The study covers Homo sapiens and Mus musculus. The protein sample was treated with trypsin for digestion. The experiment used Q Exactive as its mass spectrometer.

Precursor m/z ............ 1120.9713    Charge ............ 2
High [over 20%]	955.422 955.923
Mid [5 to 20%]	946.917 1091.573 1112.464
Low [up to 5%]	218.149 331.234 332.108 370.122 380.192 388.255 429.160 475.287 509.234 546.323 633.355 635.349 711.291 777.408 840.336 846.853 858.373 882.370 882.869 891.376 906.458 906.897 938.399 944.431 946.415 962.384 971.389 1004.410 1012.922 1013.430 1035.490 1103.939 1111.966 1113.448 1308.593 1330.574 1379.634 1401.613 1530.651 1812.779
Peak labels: 218.149 y2 +AK, 331.234 y3 +L, 388.255 y4 +G, 475.287 y5 +S, 546.323 y6 +A, 633.355 y7 +S, 777.408 y9 +GS, 906.458 y10 +E, 1035.490 y11 +E, 1308.593 y14 +GSE, 1379.634 y15 +A, 1530.651 y16 +E(na), 858.373 y18^2 +GQ, 1812.779 y19 +P, 906.897 y19^2, 955.422 y20^2 +P, 332.108 b3 +SED, 429.160 b4 +P, 711.291 b7 +PGQ, 946.415 y20-18^2, 946.917 y20-17^2, 1111.966 prec-18^2, 1112.464 prec-17^2, 380.192 internal PPGQ, 955.923 y20^2 iso1
ID: SEDPPGQEAGSEEEGSSASGLAK, carrying a sodium ion in place of a proton (+21.982 Da) at an undetermined site
Certainty: 0.90
Close rivals: n/a
Protein match: Clustered mitochondria protein homolog (CLUH, O75153)
Location: 654-676
Species: Homo sapiens